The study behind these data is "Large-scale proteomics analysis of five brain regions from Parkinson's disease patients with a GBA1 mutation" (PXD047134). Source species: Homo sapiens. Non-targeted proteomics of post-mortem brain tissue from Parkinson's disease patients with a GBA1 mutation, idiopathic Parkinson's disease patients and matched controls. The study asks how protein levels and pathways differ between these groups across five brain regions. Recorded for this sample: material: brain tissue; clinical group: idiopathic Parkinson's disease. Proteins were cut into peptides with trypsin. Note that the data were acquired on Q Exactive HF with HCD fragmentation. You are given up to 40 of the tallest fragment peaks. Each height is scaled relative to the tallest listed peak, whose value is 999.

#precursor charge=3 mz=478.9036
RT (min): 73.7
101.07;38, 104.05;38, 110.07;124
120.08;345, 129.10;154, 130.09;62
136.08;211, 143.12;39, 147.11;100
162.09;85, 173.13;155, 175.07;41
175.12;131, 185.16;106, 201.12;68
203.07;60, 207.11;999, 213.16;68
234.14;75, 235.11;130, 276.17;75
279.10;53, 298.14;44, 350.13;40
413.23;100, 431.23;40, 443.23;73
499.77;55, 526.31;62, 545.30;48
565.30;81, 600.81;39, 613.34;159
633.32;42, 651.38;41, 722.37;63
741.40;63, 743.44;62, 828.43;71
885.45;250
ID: SFDSLGSQSLHTR (99%)
Mass error: -0.7 ppm
Matched intensity: 46%
Protein: Rho guanine nucleotide exchange factor 7 (ARHGEF7, Q14155)
Neutral mass: 1433.689 Da
Marked peaks:
101.07;38 (Imm-Q), 104.05;38 (?), 110.07;124 (Imm-H)
120.08;345 (Imm-F), 129.10;154 (?), 130.09;62 (?)
136.08;211 (?), 143.12;39 (?), 147.11;100 (?)
162.09;85 (?), 173.13;155 (int. SL-CO), 175.07;41 (int. DS-CO)
175.12;131 (y1), 185.16;106 (?), 201.12;68 (int. SL)
203.07;60 (int. DS), 207.11;999 (?), 213.16;68 (?)
234.14;75 (?), 235.11;130 (b2), 276.17;75 (y2)
279.10;53 (?), 298.14;44 (?), 350.13;40 (b3)
413.23;100 (y3), 431.23;40 (?), 443.23;73 (y8++)
499.77;55 (y9++), 526.31;62 (y4), 545.30;48 (?)
565.30;81 (?), 600.81;39 (y11++), 613.34;159 (y5)
633.32;42 (?), 651.38;41 (?), 722.37;63 (?)
741.40;63 (y6), 743.44;62 (?), 828.43;71 (y7)
885.45;250 (y8)